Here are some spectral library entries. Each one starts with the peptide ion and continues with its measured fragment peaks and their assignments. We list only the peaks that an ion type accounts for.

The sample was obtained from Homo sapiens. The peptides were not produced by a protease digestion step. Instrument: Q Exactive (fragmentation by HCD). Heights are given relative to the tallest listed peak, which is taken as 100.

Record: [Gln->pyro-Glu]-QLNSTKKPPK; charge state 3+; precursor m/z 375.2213
129.102	87	y1-H2O
147.112	18	y1
197.128	100	a2
225.123	15	b2
244.166	22	y2
341.218	55	y3
393.248	31	y7 2+
441.265	15	y8-H2O 2+
441.756	35	y8-NH3 2+
450.269	25	y8 2+
Confidence: 99%

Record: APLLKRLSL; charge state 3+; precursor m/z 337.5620
132.102	40	y1
313.883	100	y8 3+
365.252	35	y6 2+
421.794	57	y7 2+
470.321	87	y8 2+
616.413	56	y5
729.498	77	y6
842.579	27	y7
Confidence: 99%

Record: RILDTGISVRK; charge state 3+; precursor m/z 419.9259
245.161	14	y4 2+
270.192	7	b2
291.174	10	b5-H2O 2+
301.703	7	y5 2+
303.213	4	y2
319.685	6	b6-H2O 2+
330.214	7	y6 2+
380.737	9	y7 2+
383.276	11	b3
402.282	9	y3
472.287	5	y4-NH3
489.314	100	y4
498.303	45	b4
581.340	6	b5-H2O
599.350	7	b5
602.398	14	y5
628.377	7	a6
638.362	8	b6-H2O
656.372	79	b6
659.420	17	y6
741.461	5	a7
769.457	5	b7
Confidence: 99%